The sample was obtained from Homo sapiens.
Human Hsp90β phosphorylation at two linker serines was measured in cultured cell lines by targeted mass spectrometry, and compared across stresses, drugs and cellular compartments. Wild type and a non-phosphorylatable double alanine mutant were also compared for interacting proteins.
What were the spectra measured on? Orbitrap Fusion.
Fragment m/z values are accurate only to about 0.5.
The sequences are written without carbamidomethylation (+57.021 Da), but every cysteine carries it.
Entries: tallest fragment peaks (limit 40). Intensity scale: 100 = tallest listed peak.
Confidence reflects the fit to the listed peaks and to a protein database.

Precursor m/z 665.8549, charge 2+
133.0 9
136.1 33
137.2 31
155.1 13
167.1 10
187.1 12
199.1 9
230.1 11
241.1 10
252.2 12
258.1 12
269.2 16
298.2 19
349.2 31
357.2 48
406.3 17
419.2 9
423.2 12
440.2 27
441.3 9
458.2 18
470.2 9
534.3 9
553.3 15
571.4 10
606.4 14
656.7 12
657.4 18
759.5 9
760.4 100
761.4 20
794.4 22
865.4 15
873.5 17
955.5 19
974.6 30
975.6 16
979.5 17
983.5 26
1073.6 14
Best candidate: CPVTIPEDQK[Label:13C(6)15N(2)]K[Label:13C(6)15N(2)] - confident, 99%
Mods: a heavy SILAC label on K10 and a heavy SILAC label on K11
Mass error: +1.4 ppm
Explained intensity: 54%
Bond coverage: 7 of 10
Protein: Poly(A)-specific ribonuclease PARN (PARN, O95453)
Location: 169-179
Protein's organism: Homo sapiens
Precursor neutral mass: 1329.695 Da
Peak labels: a1 = 133.0, y1 = 155.1, a2 = 230.1, b2-NH3 = 241.1, b2 = 258.1, b3 = 357.2, y3 = 419.2, b4-H2O = 440.2, b4-H2O isotope = 441.3, b4 = 458.2, y4 = 534.3, b5-H2O = 553.3, b5 = 571.4, parent-H2O²⁺ = 656.7, y6 = 760.4, y6 isotope = 761.4, y7 = 873.5, y8 = 974.6, y8 isotope = 975.6, y9 = 1073.6